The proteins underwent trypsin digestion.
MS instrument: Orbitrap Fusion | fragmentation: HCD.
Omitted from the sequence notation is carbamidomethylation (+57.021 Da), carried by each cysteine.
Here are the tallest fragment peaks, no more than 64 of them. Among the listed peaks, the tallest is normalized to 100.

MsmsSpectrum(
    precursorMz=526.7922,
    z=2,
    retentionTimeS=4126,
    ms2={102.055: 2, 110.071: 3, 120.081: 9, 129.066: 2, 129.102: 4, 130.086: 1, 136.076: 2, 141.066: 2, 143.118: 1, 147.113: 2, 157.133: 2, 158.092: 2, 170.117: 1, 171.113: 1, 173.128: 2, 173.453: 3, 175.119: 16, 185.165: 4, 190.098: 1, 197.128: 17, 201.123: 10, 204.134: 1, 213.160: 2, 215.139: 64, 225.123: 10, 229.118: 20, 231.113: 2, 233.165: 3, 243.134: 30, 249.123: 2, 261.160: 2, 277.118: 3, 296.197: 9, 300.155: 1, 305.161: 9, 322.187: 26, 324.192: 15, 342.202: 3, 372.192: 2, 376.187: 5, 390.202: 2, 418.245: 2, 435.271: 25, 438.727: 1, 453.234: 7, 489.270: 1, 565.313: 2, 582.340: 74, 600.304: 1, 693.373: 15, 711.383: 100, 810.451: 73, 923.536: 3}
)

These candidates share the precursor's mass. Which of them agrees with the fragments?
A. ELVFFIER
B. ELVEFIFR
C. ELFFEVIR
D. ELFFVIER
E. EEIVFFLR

Final answer: B, ELVEFIFR.

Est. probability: 99%
Peak labels: y1 at 175.12, y2 at 322.19, y3 at 435.27, y4 at 582.34, y5 at 711.38, y6 at 810.45, y7 at 923.54, b2 at 243.13, b3 at 342.20, y1-NH3 at 158.09, y2-NH3 at 305.16, y3-NH3 at 418.25, y4-NH3 at 565.31, y5-H2O at 693.37, b2-H2O at 225.12, b3-H2O at 324.19, b4-H2O at 453.23, b5-H2O at 600.30, a1 at 102.06, a2 at 215.14, internal LV-CO at 185.17, internal VE-CO at 201.12, internal LV at 213.16, internal VE at 229.12, internal FI-CO at 233.17, internal EF-CO at 249.12, internal FI at 261.16, internal EF at 277.12, internal EFI-H2O at 372.19, internal VEF at 376.19, internal EFI at 390.20, internal LVEF at 489.27, imm(F) at 120.08